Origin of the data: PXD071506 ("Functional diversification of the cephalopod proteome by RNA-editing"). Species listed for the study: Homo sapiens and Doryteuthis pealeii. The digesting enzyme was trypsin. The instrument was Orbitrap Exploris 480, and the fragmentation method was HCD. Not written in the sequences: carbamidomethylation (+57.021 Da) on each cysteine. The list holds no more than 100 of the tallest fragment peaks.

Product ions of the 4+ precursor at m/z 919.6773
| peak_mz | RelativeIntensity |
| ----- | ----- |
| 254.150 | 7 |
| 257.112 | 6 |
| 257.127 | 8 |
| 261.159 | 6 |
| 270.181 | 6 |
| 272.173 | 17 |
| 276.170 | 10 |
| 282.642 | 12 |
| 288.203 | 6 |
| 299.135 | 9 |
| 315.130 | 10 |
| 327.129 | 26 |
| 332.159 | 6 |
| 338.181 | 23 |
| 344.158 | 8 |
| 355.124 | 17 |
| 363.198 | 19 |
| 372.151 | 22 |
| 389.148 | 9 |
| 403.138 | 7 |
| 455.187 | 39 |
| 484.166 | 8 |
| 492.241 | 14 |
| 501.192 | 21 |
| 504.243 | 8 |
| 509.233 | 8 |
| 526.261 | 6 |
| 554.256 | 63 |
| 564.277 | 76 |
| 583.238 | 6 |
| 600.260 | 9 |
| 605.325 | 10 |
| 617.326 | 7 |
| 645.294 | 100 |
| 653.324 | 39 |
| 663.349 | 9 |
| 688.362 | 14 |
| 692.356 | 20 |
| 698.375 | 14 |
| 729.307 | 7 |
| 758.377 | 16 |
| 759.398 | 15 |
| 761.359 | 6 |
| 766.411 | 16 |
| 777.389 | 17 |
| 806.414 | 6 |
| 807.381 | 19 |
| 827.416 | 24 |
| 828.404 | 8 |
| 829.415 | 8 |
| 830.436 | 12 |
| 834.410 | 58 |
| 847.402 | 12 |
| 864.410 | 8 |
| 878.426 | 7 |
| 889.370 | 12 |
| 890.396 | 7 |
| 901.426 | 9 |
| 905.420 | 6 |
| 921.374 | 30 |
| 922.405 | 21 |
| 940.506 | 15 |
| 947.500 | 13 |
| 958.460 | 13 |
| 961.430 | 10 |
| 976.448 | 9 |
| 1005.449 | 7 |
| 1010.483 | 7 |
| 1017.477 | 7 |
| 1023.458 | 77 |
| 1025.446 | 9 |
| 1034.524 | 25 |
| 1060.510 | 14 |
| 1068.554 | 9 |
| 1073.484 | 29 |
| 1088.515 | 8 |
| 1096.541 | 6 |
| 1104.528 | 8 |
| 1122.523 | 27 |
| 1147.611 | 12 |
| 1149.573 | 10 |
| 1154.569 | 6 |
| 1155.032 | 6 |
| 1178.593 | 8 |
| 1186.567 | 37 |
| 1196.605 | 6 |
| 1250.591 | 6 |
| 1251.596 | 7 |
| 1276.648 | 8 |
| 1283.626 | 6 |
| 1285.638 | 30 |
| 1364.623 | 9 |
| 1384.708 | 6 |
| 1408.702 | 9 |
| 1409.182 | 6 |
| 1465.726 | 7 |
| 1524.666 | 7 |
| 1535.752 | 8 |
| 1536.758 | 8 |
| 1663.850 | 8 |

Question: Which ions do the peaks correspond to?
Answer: y2 (276.170) | b3 (315.130) | a4 (344.158) | b4-NH3 (355.124) | y3 (363.198) | b4 (372.151) | internal QCN (403.138) | b5-NH3 (484.166) | y4 (492.241) | b5 (501.192) | b6-NH3 (583.238) | b6 (600.260) | y5 (605.325) | y6 (692.356) | internal PKTELE (698.375) | b7 (729.307) | y7 (807.381) | y8 (922.405) | y9-H2O (1005.449) | y9 (1023.458) | y10-H2O (1104.528) | y10 (1122.523) | b11 (1154.569) | y11 (1250.591) | y11 isotope (1251.596) | b12 (1283.626) | y12 (1364.623) | y13 (1524.666)

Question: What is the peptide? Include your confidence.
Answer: (+42.01)-SANGEVEVPKTELEEIQQQCNQVTDDSLESTR
Confidence in the match: confident
Other possibilities: none

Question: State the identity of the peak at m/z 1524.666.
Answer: m/z 1524.666 is y13: the last 13 residues (CNQVTDDSLESTR), charge 1+.

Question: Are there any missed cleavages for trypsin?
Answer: Missed cleavage count: 1; located after K10.

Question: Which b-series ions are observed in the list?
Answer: b3, b4, b5, b6, b7, b11 and b12.